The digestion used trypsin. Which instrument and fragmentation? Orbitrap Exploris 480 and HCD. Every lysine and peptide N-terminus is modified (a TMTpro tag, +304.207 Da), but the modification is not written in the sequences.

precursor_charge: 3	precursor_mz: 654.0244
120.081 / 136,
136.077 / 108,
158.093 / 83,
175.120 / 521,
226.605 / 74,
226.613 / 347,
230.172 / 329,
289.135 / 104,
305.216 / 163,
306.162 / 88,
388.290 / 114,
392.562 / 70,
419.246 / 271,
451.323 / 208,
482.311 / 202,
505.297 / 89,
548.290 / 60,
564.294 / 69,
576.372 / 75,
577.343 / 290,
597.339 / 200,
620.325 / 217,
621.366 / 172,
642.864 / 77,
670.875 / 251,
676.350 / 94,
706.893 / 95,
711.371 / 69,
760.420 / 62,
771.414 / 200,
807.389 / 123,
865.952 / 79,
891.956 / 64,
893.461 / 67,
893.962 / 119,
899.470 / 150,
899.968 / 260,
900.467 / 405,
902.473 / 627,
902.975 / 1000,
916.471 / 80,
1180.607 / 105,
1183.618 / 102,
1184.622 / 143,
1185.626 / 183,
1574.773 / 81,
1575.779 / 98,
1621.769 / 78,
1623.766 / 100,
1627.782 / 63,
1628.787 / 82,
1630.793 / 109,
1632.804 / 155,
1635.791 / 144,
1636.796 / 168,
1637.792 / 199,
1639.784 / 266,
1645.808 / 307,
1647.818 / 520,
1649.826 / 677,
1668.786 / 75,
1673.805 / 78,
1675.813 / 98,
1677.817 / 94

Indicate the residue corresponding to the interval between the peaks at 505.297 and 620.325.
The gap is 115.028, which matches aspartate (D), residue mass 115.027.

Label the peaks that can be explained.
158.093 -> y1-NH3+, 175.120 -> y1+, 289.135 -> y2-NH3+, 305.216 -> intact tag, 306.162 -> y2+, 419.246 -> y3+, 505.297 -> b2+, 548.290 -> y4+, 577.343 -> b5++, 620.325 -> b3+, 642.864 -> b6++, 670.875 -> y8++, 676.350 -> y5+, 706.893 -> b7++, 771.414 -> b8++, 807.389 -> y6+

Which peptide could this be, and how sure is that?
- AEDTKMQEIMR: 99%

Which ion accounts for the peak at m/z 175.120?
m/z 175.120 is assigned as y1+, that is, the last residue (R), charge 1+.